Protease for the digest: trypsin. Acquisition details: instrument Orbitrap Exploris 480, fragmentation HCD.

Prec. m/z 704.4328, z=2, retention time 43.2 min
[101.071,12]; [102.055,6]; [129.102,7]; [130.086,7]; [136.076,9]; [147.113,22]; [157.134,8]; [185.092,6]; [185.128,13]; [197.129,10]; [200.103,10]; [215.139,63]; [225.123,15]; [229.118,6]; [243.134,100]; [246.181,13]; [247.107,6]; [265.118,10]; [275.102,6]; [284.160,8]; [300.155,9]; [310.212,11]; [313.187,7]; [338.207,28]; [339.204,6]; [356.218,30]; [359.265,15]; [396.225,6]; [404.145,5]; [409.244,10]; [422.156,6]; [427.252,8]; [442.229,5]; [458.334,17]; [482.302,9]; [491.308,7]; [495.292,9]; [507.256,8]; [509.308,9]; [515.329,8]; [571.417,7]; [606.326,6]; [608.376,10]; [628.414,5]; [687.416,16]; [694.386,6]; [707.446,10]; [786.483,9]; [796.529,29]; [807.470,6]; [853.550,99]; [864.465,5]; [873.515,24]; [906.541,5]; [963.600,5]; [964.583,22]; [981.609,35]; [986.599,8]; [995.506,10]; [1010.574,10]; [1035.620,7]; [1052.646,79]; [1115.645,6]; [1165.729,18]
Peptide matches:
1) ELIAQGPQIVLVK | confident, 99%
Modified residues: none; Mass error: +1.0 ppm; Share of listed intensity explained: 71%; Precursor neutral mass: 1406.851 Da
Labelled peaks: {"101.071": "Imm-Q", "102.055": "a_1", "129.102": "y_1-H2O", "130.086": "y_1-NH3", "147.113": "y_1", "157.134": "int(IA-CO)", "185.128": "int(IA)", "200.103": "int(AQ)", "215.139": "a_2", "225.123": "b_2-H2O", "243.134": "b_2", "246.181": "y_2", "313.187": "int(IAQ)", "338.207": "b_3-H2O", "339.204": "int(PQI)", "356.218": "b_3", "359.265": "y_3", "396.225": "int(GPQI)", "409.244": "b_4-H2O", "427.252": "b_4", "458.334": "y_4", "491.308": "y_9 2+", "571.417": "y_5", "796.529": "y_7", "853.550": "y_8", "964.583": "y_9-NH3", "981.609": "y_9", "1035.620": "y_10-NH3", "1052.646": "y_10", "1165.729": "y_11"}